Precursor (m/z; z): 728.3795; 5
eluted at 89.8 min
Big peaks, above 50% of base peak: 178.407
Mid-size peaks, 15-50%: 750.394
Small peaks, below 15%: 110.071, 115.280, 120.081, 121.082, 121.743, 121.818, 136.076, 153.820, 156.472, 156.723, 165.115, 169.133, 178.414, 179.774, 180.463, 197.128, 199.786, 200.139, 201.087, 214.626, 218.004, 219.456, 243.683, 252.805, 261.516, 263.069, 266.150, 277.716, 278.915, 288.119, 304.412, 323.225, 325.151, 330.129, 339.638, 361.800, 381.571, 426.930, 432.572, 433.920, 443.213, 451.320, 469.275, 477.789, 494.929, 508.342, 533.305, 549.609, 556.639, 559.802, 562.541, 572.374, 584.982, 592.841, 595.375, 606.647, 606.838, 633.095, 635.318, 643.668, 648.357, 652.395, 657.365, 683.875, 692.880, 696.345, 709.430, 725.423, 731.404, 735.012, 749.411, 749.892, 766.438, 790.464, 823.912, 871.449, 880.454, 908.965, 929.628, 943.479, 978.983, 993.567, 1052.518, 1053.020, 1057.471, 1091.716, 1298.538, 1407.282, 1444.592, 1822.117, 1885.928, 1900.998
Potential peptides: {"[TMTpro]-PVAHIDQFTADM[Oxidation]LGSAELAEEVNLNGSGK[TMTpro]": "99%"}
Elemental formula: C145[13C]14H255N37[15N]4O53S; Error: +0.6 ppm; Measured neutral mass: 3636.861 Da; Residues whose order the peaks leave open: P1-A3, I5-D6, S15-E17, L18-V22, N23-L24
Peak labels: 110.07 imm(H); 120.08 imm(F); 288.12 internal TAD; 330.13 internal AEE; 443.21 internal ELAE; 451.32 y(1)+; 469.28 b(6)++; 508.34 y(2)+; 533.31 b(7)++; 572.37 b(3)+; 595.38 y(3)+; 606.84 b(8)++; 648.36 b(9)-H2O++; 652.40 y(4)+; 657.37 b(9)++; 683.88 b(10)-H2O++; 692.88 b(10)++; 709.43 b(4)+; 749.41 y(5)-NH3+; 750.39 b(11)++; 766.44 y(5)+; 823.91 b(12)++; 871.45 b(13)-H2O++; 880.45 b(13)++; 908.97 b(14)++; 943.48 b(15)-H2O++; 993.57 y(7)+; 1052.52 b(17)++; 1053.02 b(17)++ isotope; 1885.93 b(15)-H2O+

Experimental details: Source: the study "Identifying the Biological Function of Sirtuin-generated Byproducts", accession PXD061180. Sample organism: Homo sapiens. Sample conditions: strain: HCT116; material: cell lysate; extract: soluble fraction after 48-58 °C heat gradient; multiplexed treatments: water control, O-acetyl-ADP-ribose, ADP-ribose, nicotinamide, NAD, AMP (1 mM each). Proteins were proteolysed with trypsin. Setup: Orbitrap Fusion Lumos, HCD.